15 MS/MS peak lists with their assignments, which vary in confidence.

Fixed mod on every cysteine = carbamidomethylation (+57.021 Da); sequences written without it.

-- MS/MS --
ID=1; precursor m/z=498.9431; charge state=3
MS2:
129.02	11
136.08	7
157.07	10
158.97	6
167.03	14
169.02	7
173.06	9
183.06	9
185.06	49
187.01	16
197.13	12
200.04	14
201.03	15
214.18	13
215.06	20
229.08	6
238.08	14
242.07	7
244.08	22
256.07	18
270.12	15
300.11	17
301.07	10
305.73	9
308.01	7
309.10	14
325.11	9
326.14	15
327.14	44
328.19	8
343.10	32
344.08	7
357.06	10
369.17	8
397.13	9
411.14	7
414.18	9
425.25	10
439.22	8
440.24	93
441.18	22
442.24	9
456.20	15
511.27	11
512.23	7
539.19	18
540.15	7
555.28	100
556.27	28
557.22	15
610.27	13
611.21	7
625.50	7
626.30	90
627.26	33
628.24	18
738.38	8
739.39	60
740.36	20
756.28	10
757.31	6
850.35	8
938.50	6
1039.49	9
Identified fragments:
m/z 185.06: y1 +R(+10.01)
m/z 256.07: y2 +A
m/z 327.14: y3 +A
m/z 440.24: y4 +L
m/z 555.28: y5 +D
m/z 626.30: y6 +A
m/z 739.39: y7 +L
m/z 938.50: y9 +AQ
m/z 1039.49: y10 +T
m/z 215.06: b2 +VD
m/z 343.10: b3 +Q
m/z 456.20: b4 +L
m/z 756.28: b7 +TAQ
m/z 167.03: y1-H2O
m/z 238.08: y2-H2O
m/z 309.10: y3-H2O
m/z 850.35: y8-NH3
m/z 425.25: y8-H2O 2+
m/z 511.27: y10-H2O 2+
m/z 197.13: b2-H2O
m/z 325.11: b3-H2O
m/z 326.14: b3-NH3
m/z 439.22: b4-NH3
m/z 539.19: b5-H2O
m/z 610.27: b6-H2O
m/z 738.38: b7-H2O
m/z 187.01: a2
m/z 441.18: y4 M+1
m/z 556.27: y5 M+1
m/z 627.26: y6 M+1
m/z 740.36: y7 M+1
Peptide matches: {"VDQLTAQLADLAAR(+10.01)": 0.99}
Calculated mass: 1493.8077 Da; Explained intensity: 72%; Bonds covered: 11 of 13

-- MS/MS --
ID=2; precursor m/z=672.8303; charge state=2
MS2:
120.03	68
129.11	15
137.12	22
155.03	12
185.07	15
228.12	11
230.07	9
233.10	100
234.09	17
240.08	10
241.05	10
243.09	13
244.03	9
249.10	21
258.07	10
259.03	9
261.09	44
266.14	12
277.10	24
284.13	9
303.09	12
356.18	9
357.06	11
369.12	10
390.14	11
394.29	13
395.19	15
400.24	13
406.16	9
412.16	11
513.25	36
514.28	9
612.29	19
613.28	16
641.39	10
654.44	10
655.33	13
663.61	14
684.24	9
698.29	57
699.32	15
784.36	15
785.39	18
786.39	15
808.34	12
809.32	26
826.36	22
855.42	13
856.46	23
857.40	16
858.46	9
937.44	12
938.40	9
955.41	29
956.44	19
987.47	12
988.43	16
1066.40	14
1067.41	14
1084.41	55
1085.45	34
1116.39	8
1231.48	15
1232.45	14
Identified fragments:
m/z 155.03: y1 +K(+8.01)
m/z 284.13: y2 +E
m/z 412.16: y3 +Q
m/z 513.25: y4 +T
m/z 641.39: y5 +Q
m/z 698.29: y6 +G
m/z 826.36: y7 +Q
m/z 955.41: y8 +E
m/z 1084.41: y9 +E
m/z 1231.48: y10 +F
m/z 261.09: b2 +IF
m/z 390.14: b3 +E
m/z 137.12: y1-H2O
m/z 266.14: y2-H2O
m/z 395.19: y3-NH3
m/z 808.34: y7-H2O
m/z 809.32: y7-NH3
m/z 1066.40: y9-H2O
m/z 1067.41: y9-NH3
m/z 243.09: b2-H2O
m/z 233.10: a2
m/z 120.03: immonium F
m/z 514.28: y4 M+1
m/z 699.32: y6 M+1
m/z 956.44: y8 M+1
m/z 1085.45: y9 M+1
m/z 1232.45: y10 M+1
Peptide matches: {"IFEEQGQTQEK(+8.01)": 0.99}
Calculated mass: 1343.6449 Da; Explained intensity: 59%; Bonds covered: 10 of 10

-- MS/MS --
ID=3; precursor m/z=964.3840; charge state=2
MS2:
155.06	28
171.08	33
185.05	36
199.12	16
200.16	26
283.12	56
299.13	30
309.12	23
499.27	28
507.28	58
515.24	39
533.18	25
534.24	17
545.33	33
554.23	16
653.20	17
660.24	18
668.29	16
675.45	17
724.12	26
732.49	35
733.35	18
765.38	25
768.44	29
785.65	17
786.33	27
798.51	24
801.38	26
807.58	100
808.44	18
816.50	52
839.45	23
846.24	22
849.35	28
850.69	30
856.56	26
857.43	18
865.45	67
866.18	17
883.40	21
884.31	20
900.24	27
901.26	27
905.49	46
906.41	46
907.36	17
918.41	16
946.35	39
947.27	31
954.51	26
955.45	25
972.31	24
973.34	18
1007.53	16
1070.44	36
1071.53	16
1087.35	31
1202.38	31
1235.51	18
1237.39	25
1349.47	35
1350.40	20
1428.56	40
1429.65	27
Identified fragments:
m/z 185.05: y1 +R(+10.01)
m/z 299.13: y2 +N
m/z 515.24: y4 +SE
m/z 1070.44: y9
m/z 865.45: y15 2+
m/z 199.12: b2 +VV
m/z 786.33: y7-H3PO4
m/z 972.31: y9-H3PO4
m/z 1087.35: y10-H3PO4
m/z 1202.38: y11-H3PO4
m/z 1349.47: y12-H3PO4
m/z 675.45: y12-H3PO4 2+
m/z 171.08: a2
m/z 866.18: y7-H2O or y16-H3PO4 2+
m/z 973.34: y9-H3PO4 M+1
m/z 1071.53: y9 M+1
m/z 1350.40: y12-H3PO4 M+1
Peptide matches: {"VVPGQFDDADSS(+79.97)DSENR(+10.01)": 0.50, "VVPGQFDDADS(+79.97)SDSENR(+10.01)": 0.45}

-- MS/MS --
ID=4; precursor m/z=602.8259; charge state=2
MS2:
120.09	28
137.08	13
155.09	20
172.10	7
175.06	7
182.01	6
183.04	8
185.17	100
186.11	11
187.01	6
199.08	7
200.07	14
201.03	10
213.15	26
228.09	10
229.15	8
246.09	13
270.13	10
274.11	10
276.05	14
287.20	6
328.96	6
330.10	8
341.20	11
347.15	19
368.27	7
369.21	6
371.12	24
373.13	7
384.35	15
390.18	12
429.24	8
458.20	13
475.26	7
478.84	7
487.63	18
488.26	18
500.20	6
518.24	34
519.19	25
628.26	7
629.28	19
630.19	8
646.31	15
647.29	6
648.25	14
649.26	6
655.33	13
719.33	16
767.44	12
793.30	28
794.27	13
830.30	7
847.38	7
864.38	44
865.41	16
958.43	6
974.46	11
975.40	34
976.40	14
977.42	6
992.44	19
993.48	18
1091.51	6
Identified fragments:
m/z 155.09: y1 +K(+8.01)
m/z 270.13: y2 +D
m/z 371.12: y3 +T
m/z 518.24: y4 +F
m/z 646.31: y5 +Q
m/z 793.30: y6 +F
m/z 864.38: y7 +A
m/z 992.44: y8 +Q
m/z 1091.51: y9 +V
m/z 213.15: b2 +LV
m/z 341.20: b3 +Q
m/z 137.08: y1-H2O
m/z 500.20: y4-H2O
m/z 628.26: y5-H2O
m/z 629.28: y5-NH3
m/z 847.38: y7-NH3
m/z 974.46: y8-H2O
m/z 975.40: y8-NH3
m/z 185.17: a2
m/z 120.09: immonium F
m/z 630.19: y5-NH3 M+1
m/z 647.29: y5 M+1
m/z 794.27: y6 M+1
m/z 865.41: y7 M+1
m/z 976.40: y8-NH3 M+1
Peptide matches: {"LVQAFQFTDK(+8.01)": 0.99}
Calculated mass: 1203.6379 Da; Explained intensity: 56%; Bonds covered: 9 of 9

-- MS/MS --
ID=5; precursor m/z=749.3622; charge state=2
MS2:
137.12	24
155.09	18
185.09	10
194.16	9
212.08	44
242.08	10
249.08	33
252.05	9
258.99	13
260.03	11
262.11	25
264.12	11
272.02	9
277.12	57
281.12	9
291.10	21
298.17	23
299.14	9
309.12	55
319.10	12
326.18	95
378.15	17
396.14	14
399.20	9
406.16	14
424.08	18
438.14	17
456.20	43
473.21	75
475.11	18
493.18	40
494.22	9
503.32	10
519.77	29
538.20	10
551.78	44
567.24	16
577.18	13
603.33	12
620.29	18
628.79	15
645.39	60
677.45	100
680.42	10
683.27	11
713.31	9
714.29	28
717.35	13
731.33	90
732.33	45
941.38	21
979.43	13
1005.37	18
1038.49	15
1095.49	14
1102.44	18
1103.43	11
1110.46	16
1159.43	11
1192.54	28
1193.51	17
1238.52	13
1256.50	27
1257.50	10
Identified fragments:
m/z 185.09: y1 +R(+10.01)
m/z 503.32: y11 2+
m/z 551.78: y12 2+ +P
m/z 1159.43: y13 +G
m/z 628.79: y14 2+ +P
m/z 677.45: y15 2+ +P
m/z 281.12: y3-H2O
m/z 1238.52: b15-H2O
m/z 242.08: b3 or y2
m/z 378.15: b5-H2O or y4-H2O
m/z 396.14: b5 or y4
m/z 475.11: b6-H2O or y5-H2O
m/z 493.18: y5 or b6
m/z 1005.37: y11 or b12
m/z 1102.44: y12 or b13
m/z 1256.50: y14 or b15
Peptide matches: {"SGPPGPPGGPGM(+15.99)PPGGR(+10.01)": 0.99}
Calculated mass: 1496.7070 Da; Explained intensity: 24%; Bonds covered: 6 of 16

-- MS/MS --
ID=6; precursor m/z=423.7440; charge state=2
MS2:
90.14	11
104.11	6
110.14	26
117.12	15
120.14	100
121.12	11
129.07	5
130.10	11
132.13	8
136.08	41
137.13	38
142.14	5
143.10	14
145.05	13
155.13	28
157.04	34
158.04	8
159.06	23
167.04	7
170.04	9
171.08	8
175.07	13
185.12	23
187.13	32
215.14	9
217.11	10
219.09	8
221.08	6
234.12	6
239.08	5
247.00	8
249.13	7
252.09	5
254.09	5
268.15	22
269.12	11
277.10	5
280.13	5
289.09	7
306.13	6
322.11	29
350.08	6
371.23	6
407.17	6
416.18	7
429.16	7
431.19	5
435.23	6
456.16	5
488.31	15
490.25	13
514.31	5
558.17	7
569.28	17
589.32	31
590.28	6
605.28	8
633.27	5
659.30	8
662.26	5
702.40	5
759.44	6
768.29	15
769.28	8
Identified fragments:
m/z 155.13: y1 +K(+8.01)
m/z 268.15: y2 +I
m/z 431.19: y3 +Y
m/z 488.31: y4 +G
m/z 589.32: y5 +T
m/z 702.40: y6 +L
m/z 759.44: y7 +G
m/z 145.05: b2 +SG
m/z 416.18: b5 +LTG
m/z 117.12: a2
m/z 136.08: immonium Y
m/z 590.28: y5 M+1
Peptide matches: {"SGLTGYIK(+8.01)": 0.99}
Calculated mass: 845.4738 Da; Explained intensity: 23%; Bonds covered: 7 of 7

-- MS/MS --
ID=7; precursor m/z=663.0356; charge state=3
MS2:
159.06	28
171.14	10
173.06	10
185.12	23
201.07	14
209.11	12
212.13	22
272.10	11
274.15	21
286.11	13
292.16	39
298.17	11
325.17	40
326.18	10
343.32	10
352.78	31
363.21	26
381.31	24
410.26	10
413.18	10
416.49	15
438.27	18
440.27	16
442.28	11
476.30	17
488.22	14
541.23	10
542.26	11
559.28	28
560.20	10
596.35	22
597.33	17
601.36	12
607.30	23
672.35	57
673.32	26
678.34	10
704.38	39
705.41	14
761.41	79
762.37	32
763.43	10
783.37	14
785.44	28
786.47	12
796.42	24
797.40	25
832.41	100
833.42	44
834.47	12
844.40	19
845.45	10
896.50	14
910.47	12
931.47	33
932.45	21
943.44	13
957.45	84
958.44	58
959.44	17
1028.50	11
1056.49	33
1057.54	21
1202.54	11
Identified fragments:
m/z 292.16: y2 +HK(+8.01)
m/z 363.21: y3 +A
m/z 476.30: y4 +L
m/z 607.30: y5 +M
m/z 704.38: y6 +P
m/z 352.78: y6 2+
m/z 761.41: y7 +G
m/z 381.31: y7 2+
m/z 832.41: y8 +A
m/z 931.47: y9 +V
m/z 1202.54: y12 +GDV
m/z 325.17: b3 +IPN
m/z 438.27: b4 +I
m/z 601.36: b5 +Y
m/z 672.35: b6 +A
m/z 785.44: b7 +I
m/z 957.45: b9 +GD
m/z 1056.49: b10 +V
m/z 274.15: y2-H2O
m/z 410.26: a4
m/z 673.32: b6 M+1
m/z 705.41: y6 M+1
m/z 762.37: y7 M+1
m/z 786.47: b7 M+1
m/z 833.42: y8 M+1
m/z 932.45: y9 M+1
m/z 958.44: b9 M+1
m/z 1057.54: b10 M+1
Peptide matches: {"IPNIYAIGDVVAGPMLAHK(+8.01)": 0.99}
Calculated mass: 1986.0852 Da; Explained intensity: 64%; Bonds covered: 14 of 18

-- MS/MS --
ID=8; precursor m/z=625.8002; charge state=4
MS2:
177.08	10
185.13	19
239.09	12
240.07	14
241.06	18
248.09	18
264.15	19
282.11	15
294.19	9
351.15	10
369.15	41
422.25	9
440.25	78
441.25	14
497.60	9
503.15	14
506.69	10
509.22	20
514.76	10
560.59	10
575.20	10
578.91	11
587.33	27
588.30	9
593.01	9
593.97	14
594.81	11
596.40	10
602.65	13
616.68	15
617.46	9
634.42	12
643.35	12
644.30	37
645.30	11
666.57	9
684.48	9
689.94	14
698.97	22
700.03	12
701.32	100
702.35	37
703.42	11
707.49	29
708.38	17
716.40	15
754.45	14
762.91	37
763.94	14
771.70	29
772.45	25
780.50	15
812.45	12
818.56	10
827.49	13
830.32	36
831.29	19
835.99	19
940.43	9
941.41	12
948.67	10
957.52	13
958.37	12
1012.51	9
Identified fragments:
m/z 185.13: y1 +R(+10.01)
m/z 282.11: y2 +P
m/z 369.15: y3 +S
m/z 440.25: y4 +A
m/z 587.33: y5 +F
m/z 644.30: y6 +G
m/z 701.32: y7 +G
m/z 830.32: y8 +E
m/z 509.22: b4
m/z 578.91: b9 2+
m/z 643.35: b10 2+ +E
m/z 835.99: b13 2+ +EQQ
m/z 957.52: b16 2+ +EGG
m/z 264.15: y2-H2O
m/z 940.43: y9-H2O
m/z 941.41: y9-NH3
m/z 248.09: b2-H2O
m/z 634.42: b10-H2O 2+
m/z 698.97: b11-H2O 2+
m/z 762.91: b12-H2O 2+
m/z 351.15: y3-H2O or y7 2+
m/z 441.25: y4 M+1
m/z 588.30: y5 M+1
m/z 645.30: y6 M+1
m/z 702.35: y7 M+1
m/z 831.29: y8 M+1
Peptide matches: {"EK(+8.01)ENSK(+8.01)R(+10.01)EEEEQQEGGFASPR(+10.01)": 0.99}
Calculated mass: 2499.1712 Da; Explained intensity: 57%; Bonds covered: 11 of 20

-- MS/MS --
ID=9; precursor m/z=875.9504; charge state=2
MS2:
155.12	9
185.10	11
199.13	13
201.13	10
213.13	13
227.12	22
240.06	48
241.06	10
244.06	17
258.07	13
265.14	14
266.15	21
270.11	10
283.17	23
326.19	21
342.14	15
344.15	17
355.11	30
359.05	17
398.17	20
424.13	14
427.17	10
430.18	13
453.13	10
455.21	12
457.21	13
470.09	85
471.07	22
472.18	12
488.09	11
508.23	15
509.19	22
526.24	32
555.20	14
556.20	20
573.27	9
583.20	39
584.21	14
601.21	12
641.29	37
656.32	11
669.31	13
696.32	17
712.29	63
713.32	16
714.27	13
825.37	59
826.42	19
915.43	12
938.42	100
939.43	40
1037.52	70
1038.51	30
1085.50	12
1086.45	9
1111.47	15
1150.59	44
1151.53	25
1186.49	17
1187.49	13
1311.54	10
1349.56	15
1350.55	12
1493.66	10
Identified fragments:
m/z 155.12: y1 +K(+8.01)
m/z 283.17: y2 +Q
m/z 398.17: y3 +D
m/z 526.24: y4 +Q
m/z 641.29: y5 +D
m/z 712.29: y6 +A
m/z 825.37: y7 +L
m/z 938.42: y8 +L
m/z 1037.52: y9 +V
m/z 1150.59: y10 +L
m/z 1493.66: y13 +DDL
m/z 258.07: b2 +EQ
m/z 488.09: b4 +DD
m/z 601.21: b5 +L
m/z 714.27: b6 +L
m/z 265.14: y2-H2O
m/z 266.15: y2-NH3
m/z 508.23: y4-H2O
m/z 509.19: y4-NH3
m/z 240.06: b2-H2O
m/z 355.11: b3-H2O
m/z 470.09: b4-H2O
m/z 583.20: b5-H2O
m/z 696.32: b6-H2O
m/z 573.27: a5
m/z 713.32: y6 M+1
m/z 826.42: y7 M+1
m/z 939.43: y8 M+1
m/z 1038.51: y9 M+1
m/z 1151.53: y10 M+1
Peptide matches: {"EQDDLLVLLADQDQK(+8.01)": 0.99}
Calculated mass: 1749.8876 Da; Explained intensity: 67%; Bonds covered: 12 of 14

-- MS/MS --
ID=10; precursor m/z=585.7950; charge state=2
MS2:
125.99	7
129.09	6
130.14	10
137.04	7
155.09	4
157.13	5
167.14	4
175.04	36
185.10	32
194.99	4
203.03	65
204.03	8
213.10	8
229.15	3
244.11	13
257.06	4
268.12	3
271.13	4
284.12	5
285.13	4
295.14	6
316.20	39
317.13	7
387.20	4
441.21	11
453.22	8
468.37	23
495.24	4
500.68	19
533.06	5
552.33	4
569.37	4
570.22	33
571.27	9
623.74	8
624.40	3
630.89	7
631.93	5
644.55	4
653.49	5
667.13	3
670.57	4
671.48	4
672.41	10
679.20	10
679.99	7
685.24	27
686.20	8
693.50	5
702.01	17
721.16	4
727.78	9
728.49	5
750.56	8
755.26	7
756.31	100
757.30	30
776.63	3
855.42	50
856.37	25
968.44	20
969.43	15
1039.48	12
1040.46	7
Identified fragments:
m/z 185.10: y1 +R(+10.01)
m/z 441.21: y3 +QQ
m/z 570.22: y4 +E
m/z 685.24: y5 +D
m/z 756.31: y6 +A
m/z 855.42: y7 +V
m/z 968.44: y8 +L
m/z 1039.48: y9 +A
m/z 203.03: b2 +MA
m/z 316.20: b3 +L
m/z 167.14: y1-H2O
m/z 295.14: y2-H2O
m/z 552.33: y4-H2O
m/z 175.04: a2
m/z 387.20: a4
m/z 571.27: y4 M+1
m/z 686.20: y5 M+1
m/z 757.30: y6 M+1
m/z 856.37: y7 M+1
m/z 1040.46: y9 M+1
Peptide matches: {"MALVADEQQR(+10.01)": 0.99}
Calculated mass: 1169.5738 Da; Explained intensity: 63%; Bonds covered: 8 of 9

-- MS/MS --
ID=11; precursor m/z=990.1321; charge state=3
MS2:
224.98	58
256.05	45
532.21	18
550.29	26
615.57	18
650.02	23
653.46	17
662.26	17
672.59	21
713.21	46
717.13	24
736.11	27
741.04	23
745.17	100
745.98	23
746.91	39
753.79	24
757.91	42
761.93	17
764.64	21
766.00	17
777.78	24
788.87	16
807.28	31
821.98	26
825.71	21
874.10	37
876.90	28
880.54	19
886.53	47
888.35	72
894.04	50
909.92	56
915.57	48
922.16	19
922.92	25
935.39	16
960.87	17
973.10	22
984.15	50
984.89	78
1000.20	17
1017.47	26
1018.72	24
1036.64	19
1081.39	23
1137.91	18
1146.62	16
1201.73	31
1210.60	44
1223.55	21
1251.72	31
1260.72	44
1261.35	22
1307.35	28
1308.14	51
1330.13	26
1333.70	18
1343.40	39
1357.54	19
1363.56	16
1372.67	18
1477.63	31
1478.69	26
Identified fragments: -
Peptide matches: no peptide assigned

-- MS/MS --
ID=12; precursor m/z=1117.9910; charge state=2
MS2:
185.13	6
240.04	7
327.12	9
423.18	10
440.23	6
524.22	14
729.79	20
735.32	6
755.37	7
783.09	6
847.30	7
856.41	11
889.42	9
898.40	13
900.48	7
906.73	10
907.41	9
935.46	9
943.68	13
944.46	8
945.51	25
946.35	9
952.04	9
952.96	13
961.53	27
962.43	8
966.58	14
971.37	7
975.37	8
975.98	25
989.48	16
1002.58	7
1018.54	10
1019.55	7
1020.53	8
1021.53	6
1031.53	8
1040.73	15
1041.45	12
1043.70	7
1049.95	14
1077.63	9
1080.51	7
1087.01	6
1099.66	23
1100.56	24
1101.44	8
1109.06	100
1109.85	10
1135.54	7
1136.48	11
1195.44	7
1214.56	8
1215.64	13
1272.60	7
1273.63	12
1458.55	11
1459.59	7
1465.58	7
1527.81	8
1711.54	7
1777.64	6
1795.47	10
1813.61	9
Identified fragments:
m/z 423.18: y3 +HMK(+8.01)
m/z 524.22: y4 +T
m/z 1458.55: y11
m/z 729.79: y11 2+
m/z 1777.64: y14 +FGD
m/z 889.42: y14 2+
m/z 989.48: y16 2+ +SI
m/z 1080.51: b9
m/z 1195.44: b10 +D
m/z 1711.54: b14
m/z 856.41: b14 2+
m/z 975.37: b16 2+ +TH
m/z 240.04: b2-H2O
m/z 327.12: b3-H2O
m/z 440.23: b4-H2O
m/z 1109.06: p-H2O 2+
m/z 1459.59: y11 M+1
Peptide matches: {"EQSIFGDHR(+10.01)DEEEETHMK(+8.01)": 0.99}
Calculated mass: 2233.9665 Da; Explained intensity: 34%; Bonds covered: 8 of 17

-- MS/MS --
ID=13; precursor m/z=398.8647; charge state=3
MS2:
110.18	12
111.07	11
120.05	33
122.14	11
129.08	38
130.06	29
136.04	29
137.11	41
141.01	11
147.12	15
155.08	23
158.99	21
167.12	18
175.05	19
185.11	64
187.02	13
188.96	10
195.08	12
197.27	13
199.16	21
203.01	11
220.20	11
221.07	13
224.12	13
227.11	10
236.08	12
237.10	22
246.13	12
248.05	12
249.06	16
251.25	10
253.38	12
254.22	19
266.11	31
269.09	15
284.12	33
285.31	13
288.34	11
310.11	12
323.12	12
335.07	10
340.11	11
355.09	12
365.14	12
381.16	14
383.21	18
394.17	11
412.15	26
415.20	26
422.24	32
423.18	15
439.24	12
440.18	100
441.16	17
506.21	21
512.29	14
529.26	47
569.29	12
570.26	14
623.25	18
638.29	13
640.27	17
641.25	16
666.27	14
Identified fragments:
m/z 185.11: y1 +R(+10.01)
m/z 284.12: y2 +V
m/z 415.20: y3 +M
m/z 529.26: y4 +N
m/z 254.22: b2 +SR(+10.01)
m/z 383.21: b3 +E
m/z 440.18: b4 +G
m/z 269.09: b5 2+ +P
m/z 666.27: b6 +E
m/z 167.12: y1-H2O
m/z 266.11: y2-H2O
m/z 236.08: b2-H2O
m/z 237.10: b2-NH3
m/z 365.14: b3-H2O
m/z 422.24: b4-H2O
m/z 441.16: b4 M+1
Peptide matches: {"SR(+10.01)EGPENMVR(+10.01)": 0.99}
Calculated mass: 1193.5726 Da; Explained intensity: 38%; Bonds covered: 8 of 9

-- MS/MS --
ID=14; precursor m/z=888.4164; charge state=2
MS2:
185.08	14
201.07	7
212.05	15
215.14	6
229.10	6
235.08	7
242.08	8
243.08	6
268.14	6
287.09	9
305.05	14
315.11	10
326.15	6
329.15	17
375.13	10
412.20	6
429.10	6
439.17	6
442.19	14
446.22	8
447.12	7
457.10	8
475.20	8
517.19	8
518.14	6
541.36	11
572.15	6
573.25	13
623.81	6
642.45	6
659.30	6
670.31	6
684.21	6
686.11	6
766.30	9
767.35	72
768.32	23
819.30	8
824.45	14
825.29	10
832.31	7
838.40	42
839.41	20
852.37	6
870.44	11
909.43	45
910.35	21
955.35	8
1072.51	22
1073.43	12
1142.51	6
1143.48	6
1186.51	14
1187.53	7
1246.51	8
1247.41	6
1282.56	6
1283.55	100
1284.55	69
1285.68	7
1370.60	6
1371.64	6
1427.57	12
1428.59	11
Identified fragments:
m/z 185.08: y1 +R(+10.01)
m/z 242.08: y2 +G
m/z 329.15: y3 +S
m/z 442.19: y4 +I
m/z 541.36: y5 +V
m/z 670.31: y6 +E
m/z 767.35: y7 +P
m/z 838.40: y8 +A
m/z 909.43: y9 +A
m/z 1072.51: y10 +Y
m/z 1186.51: y11 +N
m/z 1283.55: y12 +P
m/z 642.45: y12 2+
m/z 1370.60: y13 +S
m/z 1427.57: y14 +G
m/z 446.22: y9-H2O 2+
m/z 475.20: b5-H2O
m/z 572.15: b6-H2O
m/z 686.11: b7-H2O
m/z 768.32: y7 M+1
m/z 839.41: y8 M+1
m/z 910.35: y9 M+1
m/z 1073.43: y10 M+1
m/z 1187.53: y11 M+1
m/z 1284.55: y12 M+1
m/z 1428.59: y14 M+1
Peptide matches: {"TSCGSPNYAAPEVISGR(+10.01)": 0.99}
Calculated mass: 1774.8184 Da; Explained intensity: 66%; Bonds covered: 14 of 16

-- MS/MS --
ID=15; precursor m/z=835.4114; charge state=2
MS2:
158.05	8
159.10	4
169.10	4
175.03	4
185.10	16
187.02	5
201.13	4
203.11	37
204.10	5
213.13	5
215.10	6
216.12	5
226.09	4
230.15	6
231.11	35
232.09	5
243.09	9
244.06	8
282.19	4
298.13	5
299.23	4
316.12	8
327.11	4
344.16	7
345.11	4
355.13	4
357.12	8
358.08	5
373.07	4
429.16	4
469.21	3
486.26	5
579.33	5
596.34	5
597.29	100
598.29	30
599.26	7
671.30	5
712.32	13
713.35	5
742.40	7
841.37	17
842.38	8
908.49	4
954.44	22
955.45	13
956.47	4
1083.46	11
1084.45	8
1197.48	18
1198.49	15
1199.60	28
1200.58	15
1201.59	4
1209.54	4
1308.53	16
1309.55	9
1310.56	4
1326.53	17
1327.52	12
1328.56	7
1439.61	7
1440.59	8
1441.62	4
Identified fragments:
m/z 185.10: y1 +R(+10.01)
m/z 429.16: y3 +IM
m/z 597.29: y5 +PA
m/z 712.32: y6 +D
m/z 841.37: y7 +E
m/z 954.44: y8 +L
m/z 1083.46: y9 +E
m/z 1197.48: y10 +N
m/z 1326.53: y11 +E
m/z 1439.61: y12 +I
m/z 231.11: b2 +MV
m/z 344.16: b3 +I
m/z 298.13: y2-H2O
m/z 579.33: y5-H2O
m/z 1308.53: y11-H2O
m/z 213.13: b2-H2O
m/z 327.11: b3-NH3
m/z 203.11: a2
m/z 598.29: y5 M+1
m/z 713.35: y6 M+1
m/z 842.38: y7 M+1
m/z 955.45: y8 M+1
m/z 1084.45: y9 M+1
m/z 1198.49: y10 M+1
m/z 1327.52: y11 M+1
m/z 1440.59: y12 M+1
Peptide matches: {"MVIENELEDPAIMR(+10.01)": 0.99}
Calculated mass: 1668.8090 Da; Explained intensity: 65%; Bonds covered: 10 of 13

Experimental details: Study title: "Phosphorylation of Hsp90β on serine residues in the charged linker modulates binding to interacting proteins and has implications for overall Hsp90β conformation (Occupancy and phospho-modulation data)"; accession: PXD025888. Origin (species): Homo sapiens. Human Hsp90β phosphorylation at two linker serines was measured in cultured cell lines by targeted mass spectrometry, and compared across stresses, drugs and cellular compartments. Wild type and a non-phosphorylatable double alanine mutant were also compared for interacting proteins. Note that the instrument was Orbitrap Fusion. Fragment masses are of low resolution, good to about 0.5 m/z.